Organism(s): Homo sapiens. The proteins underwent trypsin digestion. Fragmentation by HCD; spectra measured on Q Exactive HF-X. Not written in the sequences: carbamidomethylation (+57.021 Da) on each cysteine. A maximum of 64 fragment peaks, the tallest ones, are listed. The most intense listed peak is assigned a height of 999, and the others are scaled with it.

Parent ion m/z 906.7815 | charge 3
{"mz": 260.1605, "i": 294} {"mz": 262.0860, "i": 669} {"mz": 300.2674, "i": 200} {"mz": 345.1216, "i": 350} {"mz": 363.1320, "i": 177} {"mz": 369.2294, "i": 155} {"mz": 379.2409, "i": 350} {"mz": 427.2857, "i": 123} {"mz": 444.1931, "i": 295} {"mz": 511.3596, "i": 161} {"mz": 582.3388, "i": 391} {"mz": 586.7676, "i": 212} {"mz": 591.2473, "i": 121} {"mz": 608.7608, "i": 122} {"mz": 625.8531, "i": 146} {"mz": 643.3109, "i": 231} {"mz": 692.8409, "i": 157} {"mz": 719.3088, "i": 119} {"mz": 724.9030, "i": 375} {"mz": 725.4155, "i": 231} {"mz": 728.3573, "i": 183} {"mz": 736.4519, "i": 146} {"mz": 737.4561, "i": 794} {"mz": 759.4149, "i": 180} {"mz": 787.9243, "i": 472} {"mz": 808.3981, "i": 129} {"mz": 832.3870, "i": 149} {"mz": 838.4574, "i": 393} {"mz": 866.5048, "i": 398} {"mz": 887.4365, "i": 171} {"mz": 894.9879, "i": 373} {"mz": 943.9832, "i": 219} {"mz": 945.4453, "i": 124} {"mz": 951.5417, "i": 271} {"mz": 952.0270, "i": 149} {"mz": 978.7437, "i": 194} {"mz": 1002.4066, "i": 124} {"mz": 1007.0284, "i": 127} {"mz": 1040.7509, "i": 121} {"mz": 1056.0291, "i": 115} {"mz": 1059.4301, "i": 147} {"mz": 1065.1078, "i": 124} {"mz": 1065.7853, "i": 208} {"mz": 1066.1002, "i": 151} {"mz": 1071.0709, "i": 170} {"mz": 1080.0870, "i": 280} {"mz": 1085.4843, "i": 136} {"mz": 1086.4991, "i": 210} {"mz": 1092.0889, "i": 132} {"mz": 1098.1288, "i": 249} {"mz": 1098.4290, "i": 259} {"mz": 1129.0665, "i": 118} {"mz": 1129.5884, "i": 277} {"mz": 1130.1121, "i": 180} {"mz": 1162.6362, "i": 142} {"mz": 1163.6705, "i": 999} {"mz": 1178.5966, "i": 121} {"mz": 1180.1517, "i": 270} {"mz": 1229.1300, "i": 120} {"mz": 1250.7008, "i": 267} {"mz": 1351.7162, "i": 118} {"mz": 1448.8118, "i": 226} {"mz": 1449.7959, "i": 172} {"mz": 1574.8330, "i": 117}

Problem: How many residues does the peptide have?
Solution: Its length is 24 residues.

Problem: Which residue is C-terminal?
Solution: R (arginine).

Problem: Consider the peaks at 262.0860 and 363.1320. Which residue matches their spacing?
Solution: The match is threonine (T): gap 101.0460, residue mass 101.0477.

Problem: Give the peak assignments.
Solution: 379.2409 y3 +PTR(+6), 511.3596 y4 +K(+4), 737.4561 y6 +PE, 369.2294 y6²⁺, 866.5048 y7 +E, 1163.6705 y10 +PTV, 582.3388 y10²⁺, 1250.7008 y11 +S, 625.8531 y11²⁺, 1448.8118 y13 +PT, 724.9030 y13²⁺, 808.3981 y14²⁺ +S(ph), 887.4365 y16²⁺ +TG, 943.9832 y17²⁺ +L, 1129.0665 y20²⁺ +EQL, 1178.5966 y21²⁺ +V, 1229.1300 y22²⁺ +T, 262.0860 b2 +NM(ox), 363.1320 b3 +T, 591.2473 b5 +VE, 719.3088 b6 +Q, 832.3870 b7 +L, 759.4149 y14-H3PO4²⁺, 1574.8330 y15-H3PO4, 787.9243 y15-H3PO4²⁺, 838.4574 y16-H3PO4²⁺, 894.9879 y17-H3PO4²⁺, 951.5417 y18-H3PO4²⁺, 1056.0291 y19-NH3²⁺, 1080.0870 y20-H3PO4²⁺, 1180.1517 y22-H3PO4²⁺, 345.1216 b3-H2O, 444.1931 b4-H2O, 1086.4991 b10-NH3

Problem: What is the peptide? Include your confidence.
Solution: NM(ox)TVEQLLTGS(ph)PTSPTVEPEK(+4)PTR(+6)
Confidence: 99%
Runners-up: n/a

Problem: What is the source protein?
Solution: (E3-independent) E2 ubiquitin-conjugating enzyme (UBE2O, Q9C0C9), residues 826 to 849.